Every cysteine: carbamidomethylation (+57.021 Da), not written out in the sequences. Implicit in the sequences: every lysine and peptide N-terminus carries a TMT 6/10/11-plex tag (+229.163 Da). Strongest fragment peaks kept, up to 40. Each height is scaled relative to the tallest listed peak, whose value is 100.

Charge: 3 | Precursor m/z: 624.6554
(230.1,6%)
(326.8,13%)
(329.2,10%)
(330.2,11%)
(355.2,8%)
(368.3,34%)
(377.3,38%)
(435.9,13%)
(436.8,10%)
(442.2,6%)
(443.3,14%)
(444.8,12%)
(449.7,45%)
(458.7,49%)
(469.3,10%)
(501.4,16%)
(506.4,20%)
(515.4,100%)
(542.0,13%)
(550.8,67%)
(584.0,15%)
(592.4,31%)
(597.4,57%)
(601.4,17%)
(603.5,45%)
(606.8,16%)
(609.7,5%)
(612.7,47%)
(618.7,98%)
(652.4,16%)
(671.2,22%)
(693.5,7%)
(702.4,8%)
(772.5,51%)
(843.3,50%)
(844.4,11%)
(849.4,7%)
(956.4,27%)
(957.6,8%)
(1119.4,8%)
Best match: ATIHTYLATSDM(+15.99)FR (prob. 99%)
Mods: oxidation on M12 | Formula: C80[13C]4H131N20[15N]O25S | Monoisotopic mass: 1870.9450 Da | Precursor mass error: -0.3 ppm | Matched intensity: 65%
Fragment annotation: {"y3": 469.3, "y4": 584.0, "y5": 671.2, "y6": 772.5, "y7": 843.3, "y8": 956.4, "y9": 1119.4, "b4": 652.4, "b4^2+": 326.8, "b5^2+": 377.3, "b6^2+": 458.7, "b8^2+": 550.8, "b9^2+": 601.4, "b11^2+": 702.4, "b13^2+": 849.4, "b7-H2O^2+": 506.4, "b8-H2O^2+": 542.0, "b9-H2O^2+": 592.4, "b11-H2O^2+": 693.5, "b3 or b7^2+": 515.4, "precursor-H2O^3+": 618.7, "y7 13C": 844.4}

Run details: Sample from Saccharomyces cerevisiae. Yeast proteome changes during the heat shock response were quantified with TMT 2-plex labelling to assess the precision of peptide-level quantitation using multinotch MS3. Each labelled mix combines two conditions, was fractionated by basic-pH reversed-phase chromatography, and was analysed as a series of fractions; three such experiments were run. Experimental condition: run type: fraction series; method: TMT 2-plex, multinotch SPS-MS3, Orbitrap Fusion; fraction: super-fraction 11. Expect fragment mass errors of up to 0.5 m/z.